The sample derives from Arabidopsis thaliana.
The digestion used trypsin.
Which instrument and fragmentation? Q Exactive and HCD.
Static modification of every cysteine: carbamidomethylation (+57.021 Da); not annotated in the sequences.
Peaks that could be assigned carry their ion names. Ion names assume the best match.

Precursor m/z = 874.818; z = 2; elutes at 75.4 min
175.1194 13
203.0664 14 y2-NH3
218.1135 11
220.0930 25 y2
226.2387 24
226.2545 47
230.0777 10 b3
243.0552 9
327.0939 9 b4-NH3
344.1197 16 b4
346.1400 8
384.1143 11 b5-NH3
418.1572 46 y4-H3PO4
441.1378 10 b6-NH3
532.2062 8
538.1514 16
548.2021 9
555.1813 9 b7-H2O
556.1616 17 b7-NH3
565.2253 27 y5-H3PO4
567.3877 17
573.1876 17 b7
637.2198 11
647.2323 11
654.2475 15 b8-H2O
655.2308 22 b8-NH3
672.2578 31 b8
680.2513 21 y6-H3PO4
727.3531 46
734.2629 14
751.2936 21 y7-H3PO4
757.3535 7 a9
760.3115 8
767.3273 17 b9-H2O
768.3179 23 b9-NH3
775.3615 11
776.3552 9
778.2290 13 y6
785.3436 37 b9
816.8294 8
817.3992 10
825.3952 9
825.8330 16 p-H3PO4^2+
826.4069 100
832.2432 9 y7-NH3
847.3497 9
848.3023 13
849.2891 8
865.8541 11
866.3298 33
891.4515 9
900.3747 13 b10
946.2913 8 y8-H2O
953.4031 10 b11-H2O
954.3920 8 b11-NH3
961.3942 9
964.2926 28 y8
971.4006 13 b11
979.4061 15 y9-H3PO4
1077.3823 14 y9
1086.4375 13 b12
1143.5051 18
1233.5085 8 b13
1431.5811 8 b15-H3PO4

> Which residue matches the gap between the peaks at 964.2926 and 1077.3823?
The gap amounts to 113.0897; the matching residue is leucine or isoleucine (L/I) at residue mass 113.0841.

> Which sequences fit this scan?
GGDNGGDVIDADFT[+79.9663]DSN
Estimated confidence: 0.99

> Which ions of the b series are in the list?
b3, b4, b7, b8, b9, b10, b11, b12 and b13.

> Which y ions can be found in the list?
y2, y6, y8 and y9.